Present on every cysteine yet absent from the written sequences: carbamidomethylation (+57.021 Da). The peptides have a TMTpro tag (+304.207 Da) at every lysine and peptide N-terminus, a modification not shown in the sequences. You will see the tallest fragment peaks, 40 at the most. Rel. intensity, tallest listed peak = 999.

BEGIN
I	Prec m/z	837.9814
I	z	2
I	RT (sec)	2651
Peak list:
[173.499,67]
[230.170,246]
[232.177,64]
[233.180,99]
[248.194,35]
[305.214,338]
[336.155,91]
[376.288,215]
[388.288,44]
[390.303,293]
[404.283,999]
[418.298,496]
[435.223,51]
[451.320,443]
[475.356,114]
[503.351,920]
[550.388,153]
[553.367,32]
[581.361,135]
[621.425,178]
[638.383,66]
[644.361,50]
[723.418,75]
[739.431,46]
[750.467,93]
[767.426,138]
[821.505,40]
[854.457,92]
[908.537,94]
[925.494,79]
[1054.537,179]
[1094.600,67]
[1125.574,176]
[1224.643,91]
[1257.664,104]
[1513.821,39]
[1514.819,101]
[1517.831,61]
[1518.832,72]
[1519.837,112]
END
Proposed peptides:
#1 IYGESAEAVK	firm, 99%
Mods: only the fixed ones
Molecular formula: C63[13C]14H125N13[15N]4O23
Calculated mass: 1673.9485 Da
Precursor error: -0.2 ppm
Explained intensity: 49%
Bond coverage: 9 of 9
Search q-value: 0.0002
Precursor neutral mass: 1673.948 Da
Residues whose order the peaks leave open: none
Fragment ions:
m/z 451.320: y1+
m/z 550.388: y2+
m/z 621.425: y3+
m/z 750.467: y4+
m/z 821.505: y5+
m/z 908.537: y6+
m/z 1094.600: y8+
m/z 1257.664: y9+
m/z 418.298: b1+
m/z 581.361: b2+
m/z 638.383: b3+
m/z 767.426: b4+
m/z 854.457: b5+
m/z 925.494: b6+
m/z 1054.537: b7+
m/z 1125.574: b8+
m/z 1224.643: b9+
m/z 390.303: a1+
m/z 553.367: a2+
m/z 739.431: a4+
m/z 305.214: whole tag

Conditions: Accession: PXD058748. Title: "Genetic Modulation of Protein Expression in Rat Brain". Sampled organism(s): Rattus norvegicus. Conditions of this sample: material: whole brain. Enzyme used for proteolysis: trypsin. Note that the data were acquired on Orbitrap Fusion with HCD fragmentation.